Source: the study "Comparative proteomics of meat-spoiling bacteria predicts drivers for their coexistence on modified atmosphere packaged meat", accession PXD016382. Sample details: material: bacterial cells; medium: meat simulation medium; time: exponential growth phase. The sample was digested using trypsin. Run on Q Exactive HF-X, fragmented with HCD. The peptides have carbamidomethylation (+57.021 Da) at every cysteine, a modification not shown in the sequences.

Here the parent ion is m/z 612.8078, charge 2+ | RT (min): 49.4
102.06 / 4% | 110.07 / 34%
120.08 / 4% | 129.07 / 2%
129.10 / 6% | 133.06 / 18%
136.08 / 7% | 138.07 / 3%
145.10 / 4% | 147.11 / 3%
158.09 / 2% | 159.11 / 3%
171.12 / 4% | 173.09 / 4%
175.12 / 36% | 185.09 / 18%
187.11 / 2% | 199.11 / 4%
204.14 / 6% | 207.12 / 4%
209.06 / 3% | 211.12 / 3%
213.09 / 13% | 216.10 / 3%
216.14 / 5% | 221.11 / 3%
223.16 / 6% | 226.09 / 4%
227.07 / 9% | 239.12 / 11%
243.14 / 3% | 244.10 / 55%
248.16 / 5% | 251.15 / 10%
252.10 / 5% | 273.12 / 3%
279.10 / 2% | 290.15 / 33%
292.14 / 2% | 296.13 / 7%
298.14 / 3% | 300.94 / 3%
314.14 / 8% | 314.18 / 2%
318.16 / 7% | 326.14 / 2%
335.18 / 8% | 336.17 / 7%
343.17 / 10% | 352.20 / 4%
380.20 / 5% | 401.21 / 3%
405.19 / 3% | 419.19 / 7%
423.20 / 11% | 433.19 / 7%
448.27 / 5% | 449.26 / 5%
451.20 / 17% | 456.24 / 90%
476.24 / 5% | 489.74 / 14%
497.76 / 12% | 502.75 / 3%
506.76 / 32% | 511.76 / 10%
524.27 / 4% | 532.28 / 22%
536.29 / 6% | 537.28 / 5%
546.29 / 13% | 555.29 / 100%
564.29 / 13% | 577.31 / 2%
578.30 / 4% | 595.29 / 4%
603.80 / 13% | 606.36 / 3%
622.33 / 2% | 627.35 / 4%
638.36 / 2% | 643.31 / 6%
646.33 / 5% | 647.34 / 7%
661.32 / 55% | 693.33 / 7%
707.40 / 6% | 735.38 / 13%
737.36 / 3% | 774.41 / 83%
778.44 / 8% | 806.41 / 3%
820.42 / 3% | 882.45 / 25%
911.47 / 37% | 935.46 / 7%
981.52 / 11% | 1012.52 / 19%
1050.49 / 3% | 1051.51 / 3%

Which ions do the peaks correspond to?
147.11 = y1; 204.14 = y2; 335.18 = y3; 448.27 = y4; 577.31 = y5; 735.38 = y7; 882.45 = y8; 981.52 = y9; 555.29 = y10 2+; 244.10 = b2; 343.17 = b3; 129.10 = y1-H2O; 187.11 = y2-NH3; 546.29 = y10-H2O 2+; 226.09 = b2-H2O; 227.07 = b2-NH3; 326.14 = b3-NH3; 216.10 = a2; 603.80 = p-H2O 2+; 401.21 = internal SAEL; 102.06 = immonium E; 120.08 = immonium F

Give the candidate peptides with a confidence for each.
DQVFSAELMGK (0.99)
Probably mixed in: ANKAELIESVATSTGLTK (3+), giving 248.16 = y2; 606.36 = y6; 627.35 = b6; 707.40 = y7; 778.44 = y8